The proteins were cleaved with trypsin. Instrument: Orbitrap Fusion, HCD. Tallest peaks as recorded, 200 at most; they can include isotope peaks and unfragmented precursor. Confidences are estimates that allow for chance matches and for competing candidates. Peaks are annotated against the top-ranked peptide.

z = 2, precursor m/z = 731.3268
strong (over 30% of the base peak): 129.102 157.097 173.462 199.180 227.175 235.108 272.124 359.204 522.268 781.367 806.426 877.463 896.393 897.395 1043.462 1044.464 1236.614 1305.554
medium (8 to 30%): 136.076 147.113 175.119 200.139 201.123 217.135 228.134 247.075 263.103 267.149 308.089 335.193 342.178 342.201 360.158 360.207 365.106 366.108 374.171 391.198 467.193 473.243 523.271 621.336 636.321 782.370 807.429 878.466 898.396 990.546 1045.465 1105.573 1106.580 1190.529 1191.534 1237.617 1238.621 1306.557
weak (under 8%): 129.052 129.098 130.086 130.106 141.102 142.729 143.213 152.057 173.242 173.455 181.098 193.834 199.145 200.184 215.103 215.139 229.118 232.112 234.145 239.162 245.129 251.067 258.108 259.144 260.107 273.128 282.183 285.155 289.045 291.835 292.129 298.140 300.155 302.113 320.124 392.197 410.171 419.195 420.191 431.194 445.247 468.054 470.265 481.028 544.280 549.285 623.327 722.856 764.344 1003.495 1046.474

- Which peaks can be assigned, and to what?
  175.119 y1, 359.204 y3, 522.268 y4, 621.336 y5, 781.367 y6, 896.393 y7, 1043.462 y8, 1190.529 y9, 1305.554 y10, 157.097 b2, 272.124 b3, 419.195 b4, 342.178 y3-NH3, 764.344 y6-NH3, 129.102 a2, 391.198 a4, 215.103 int(VD), 232.112 int(C(cam)V-CO), 235.108 int(DF-CO), 260.107 int(C(cam)V), 263.103 int(DF), 410.171 int(DFF), 136.076 imm Y, 130.106 a2 iso1, 273.128 b3 iso1, 360.207 y3 iso1, 523.271 y4 iso1, 782.370 y6 iso1, 897.395 y7 iso1, 898.396 y7 iso2, 1044.464 y8 iso1, 1045.465 y8 iso2, 1046.474 y8 iso3, 1191.534 y9 iso1, 1306.557 y10 iso1

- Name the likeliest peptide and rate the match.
  GVDFFDC(cam)VYPSR 0.99
Likely interfering peptide: IIMDLAGISDVTSK (2+, m/z 731.89): 147.113 y1, 227.175 b2, 234.145 y2, 335.193 y3, 473.243 b4, 549.285 y5, 636.321 y6, 806.426 y8, 877.463 y9, 990.546 y10, 1105.573 y11, 1236.614 y12